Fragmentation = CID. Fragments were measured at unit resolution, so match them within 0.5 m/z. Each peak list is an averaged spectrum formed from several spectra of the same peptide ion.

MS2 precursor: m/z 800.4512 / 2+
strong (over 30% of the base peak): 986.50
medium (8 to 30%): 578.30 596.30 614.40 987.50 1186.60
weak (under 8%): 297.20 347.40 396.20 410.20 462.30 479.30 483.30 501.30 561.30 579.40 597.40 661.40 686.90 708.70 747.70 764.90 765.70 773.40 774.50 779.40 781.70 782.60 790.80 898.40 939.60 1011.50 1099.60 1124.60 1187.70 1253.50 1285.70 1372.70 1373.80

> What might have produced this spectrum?
NISVSIPDINSLSLK, firm, 99%

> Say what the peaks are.
297.20 b3-H2O, 396.20 b4-H2O, 483.30 b5-H2O, 596.30 b6-H2O, 614.40 b6, 661.40 y6, 986.50 y9, 987.50 y9 13C, 1099.60 y10, 1186.60 y11, 1187.70 y11 13C, 1285.70 y12, 1372.70 y13, 1373.80 y13 13C

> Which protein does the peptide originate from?
Staphylococcal nuclease domain-containing protein 1 (snd1, Q9Y7U7), residues 312 to 326.

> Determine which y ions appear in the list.
y6, y9, y10, y11, y12 and y13.

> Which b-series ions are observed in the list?
b6.